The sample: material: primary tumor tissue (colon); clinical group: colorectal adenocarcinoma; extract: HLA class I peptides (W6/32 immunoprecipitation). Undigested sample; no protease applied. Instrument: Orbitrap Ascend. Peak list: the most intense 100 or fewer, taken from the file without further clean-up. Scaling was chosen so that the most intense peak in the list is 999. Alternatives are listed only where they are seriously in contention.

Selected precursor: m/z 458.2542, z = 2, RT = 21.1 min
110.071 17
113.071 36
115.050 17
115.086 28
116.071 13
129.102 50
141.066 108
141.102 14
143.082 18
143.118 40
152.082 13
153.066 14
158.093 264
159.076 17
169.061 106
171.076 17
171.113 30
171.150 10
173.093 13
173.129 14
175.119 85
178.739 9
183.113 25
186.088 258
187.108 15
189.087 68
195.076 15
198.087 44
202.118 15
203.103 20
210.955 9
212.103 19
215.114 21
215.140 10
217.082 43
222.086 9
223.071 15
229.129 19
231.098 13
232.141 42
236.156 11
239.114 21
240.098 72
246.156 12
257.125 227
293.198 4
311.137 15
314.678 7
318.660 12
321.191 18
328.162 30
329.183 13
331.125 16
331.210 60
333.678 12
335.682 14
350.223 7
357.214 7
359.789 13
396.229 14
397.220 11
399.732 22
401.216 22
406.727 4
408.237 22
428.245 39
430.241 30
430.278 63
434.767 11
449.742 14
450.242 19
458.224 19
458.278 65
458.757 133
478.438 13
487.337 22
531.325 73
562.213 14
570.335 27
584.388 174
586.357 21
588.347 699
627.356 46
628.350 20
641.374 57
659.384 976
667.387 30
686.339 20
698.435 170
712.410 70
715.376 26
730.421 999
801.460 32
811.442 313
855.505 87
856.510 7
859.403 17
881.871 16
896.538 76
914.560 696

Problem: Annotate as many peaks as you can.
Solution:
175.119 → y1
232.141 → y2
331.210 → y3
430.278 → y4
531.325 → y5
588.347 → y6
659.384 → y7
730.421 → y8
801.460 → y9
186.088 → b2
257.125 → b3
328.162 → b4
215.114 → y2-NH3
570.335 → y6-H2O
641.374 → y7-H2O
321.191 → y7-H2O++
712.410 → y8-H2O
169.061 → b2-NH3
239.114 → b3-H2O
240.098 → b3-NH3
311.137 → b4-NH3
158.093 → a2
229.129 → a3
449.742 → prec-NH3++
115.086 → internal AA-CO
141.066 → internal GT-H2O
143.082 → internal AA
159.076 → internal GT
329.183 → internal AGTV
357.214 → internal GTVV

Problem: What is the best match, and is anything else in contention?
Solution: NAAAGTVVGR, confident

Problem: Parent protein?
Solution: Cadherin-11 (CDH11, P55287), residues 395 to 404.

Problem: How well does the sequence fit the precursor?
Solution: That is an error of +0.5 ppm, since the calculated m/z is 458.2540.

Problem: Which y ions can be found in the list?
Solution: y1, y2, y3, y4, y5, y6, y7, y8 and y9.

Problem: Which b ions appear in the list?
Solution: b2, b3 and b4.